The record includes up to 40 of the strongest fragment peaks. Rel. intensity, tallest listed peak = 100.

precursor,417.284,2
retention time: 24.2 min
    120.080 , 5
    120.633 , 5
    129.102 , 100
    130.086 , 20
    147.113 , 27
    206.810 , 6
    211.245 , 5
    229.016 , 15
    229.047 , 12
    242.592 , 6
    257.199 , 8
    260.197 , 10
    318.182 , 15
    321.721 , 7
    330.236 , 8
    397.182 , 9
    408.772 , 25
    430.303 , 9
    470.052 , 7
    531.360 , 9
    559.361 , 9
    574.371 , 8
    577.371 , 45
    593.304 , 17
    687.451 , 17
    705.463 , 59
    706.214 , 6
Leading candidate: KKFGLLK
Assignment confidence: 0.99
Other contenders: none in contention
PTMs: none
Calculated mass: 832.5535 Da
Explained intensity: 74%
Bond coverage: 5 of 6
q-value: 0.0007
Protein: Adipogenesis regulatory factor (ADIRF, Q15847)
Residues: 70-76
Residues the ladder does not order: G4-L5
Assignments: 120.080 [imm(F)]; 129.102 [y1-H2O]; 130.086 [y1-NH3]; 147.113 [y1]; 257.199 [b2]; 260.197 [y2]; 318.182 [FGL internal]; 408.772 [parent-NH3(2+)]; 430.303 [y4]; 574.371 [b5]; 577.371 [y5]; 687.451 [b6]; 705.463 [y6]

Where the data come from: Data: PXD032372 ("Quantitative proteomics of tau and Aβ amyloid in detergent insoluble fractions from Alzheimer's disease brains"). The sample material stems from Homo sapiens. Sample conditions: material: frontal cortex; clinical group: Alzheimer's disease. Digested with Lys-N. Spectra were recorded on Orbitrap Eclipse using HCD fragmentation.